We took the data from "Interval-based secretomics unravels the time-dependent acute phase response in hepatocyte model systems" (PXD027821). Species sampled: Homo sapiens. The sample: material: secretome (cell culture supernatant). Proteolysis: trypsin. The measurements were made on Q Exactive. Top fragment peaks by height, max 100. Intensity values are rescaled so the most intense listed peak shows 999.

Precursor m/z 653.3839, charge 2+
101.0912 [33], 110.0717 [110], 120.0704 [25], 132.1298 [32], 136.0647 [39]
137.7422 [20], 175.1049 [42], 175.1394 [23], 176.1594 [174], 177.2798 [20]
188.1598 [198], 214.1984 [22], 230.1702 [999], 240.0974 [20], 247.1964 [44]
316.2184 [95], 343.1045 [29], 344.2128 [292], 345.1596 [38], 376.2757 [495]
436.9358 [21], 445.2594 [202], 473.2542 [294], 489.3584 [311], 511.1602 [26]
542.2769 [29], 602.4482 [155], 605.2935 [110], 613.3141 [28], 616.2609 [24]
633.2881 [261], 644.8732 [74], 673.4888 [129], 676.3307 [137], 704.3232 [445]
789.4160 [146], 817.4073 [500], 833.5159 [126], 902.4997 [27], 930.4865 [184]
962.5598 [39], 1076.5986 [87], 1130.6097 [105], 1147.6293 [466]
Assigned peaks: 230.1702 [whole tag] | 316.2184 [a1] | 344.2128 [b1] | 345.1596 [C[+57.0215]AL internal] | 376.2757 [y1] | 445.2594 [a2] | 473.2542 [b2] | 489.3584 [y2] | 602.4482 [y3] | 605.2935 [a3] | 616.2609 [b3-17] | 633.2881 [b3] | 644.8732 [prec-17^2] | 673.4888 [y4] | 676.3307 [a4] | 704.3232 [b4] | 789.4160 [a5] | 817.4073 [b5] | 833.5159 [y5] | 902.4997 [a6] | 930.4865 [b6] | 962.5598 [y6]
Peptide candidates:
- [+229.1629]-NEC[+57.0215]ALLK[+229.1629] - 99%
Modifications: a TMT 6/10/11-plex tag on the N-terminus, carbamidomethylation on C3 and a TMT 6/10/11-plex tag on K7; Precursor error: +0.3 ppm; Backbone bonds with an ion: 6 of 6; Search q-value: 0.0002; Protein: Follistatin (FST, P19883); Residues: 141-147; Protein's organism: Homo sapiens; Precursor neutral mass: 1304.753 Da; Stretches of unproven order: none